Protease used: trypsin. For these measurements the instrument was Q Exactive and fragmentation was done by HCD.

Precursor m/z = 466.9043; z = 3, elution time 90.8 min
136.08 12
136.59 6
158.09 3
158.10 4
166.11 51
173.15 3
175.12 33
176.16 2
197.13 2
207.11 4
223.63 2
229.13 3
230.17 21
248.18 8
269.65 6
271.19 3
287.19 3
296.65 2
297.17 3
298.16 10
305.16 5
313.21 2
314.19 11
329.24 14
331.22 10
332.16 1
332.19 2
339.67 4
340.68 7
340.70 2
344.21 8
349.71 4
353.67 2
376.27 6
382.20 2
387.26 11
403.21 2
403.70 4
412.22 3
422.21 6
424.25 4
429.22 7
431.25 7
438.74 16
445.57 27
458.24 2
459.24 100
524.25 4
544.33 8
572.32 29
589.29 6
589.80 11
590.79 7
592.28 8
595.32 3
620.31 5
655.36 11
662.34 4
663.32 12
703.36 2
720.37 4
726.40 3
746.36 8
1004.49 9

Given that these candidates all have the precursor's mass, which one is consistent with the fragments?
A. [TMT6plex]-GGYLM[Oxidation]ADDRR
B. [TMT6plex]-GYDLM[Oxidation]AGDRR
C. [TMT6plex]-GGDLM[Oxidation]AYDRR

Option C. b and y ions with a match: 6 for A, 5 for B and 10 for C.

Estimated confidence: very strong
Marked peaks:
459.24: b3
166.11: y2 2+
175.12: y1
572.32: b4
445.57: precursor-CH4SO 3+
230.17: whole tag
663.32: y5-NH3
136.08: imm(Y)
655.36: b5-CH4SO
314.19: y2-NH3
331.22: y2
1004.49: b8-CH4SO
544.33: a4
592.28: y4-NH3
344.21: b2
429.22: y3-NH3
431.25: a3
340.68: y5 2+
305.16: y4 2+
662.34: y5-H2O
287.19: b1
158.09: y1-NH3
726.40: b6-CH4SO
313.21: y2-H2O
223.63: y3 2+
296.65: y4-NH3 2+
332.16: y5-NH3 2+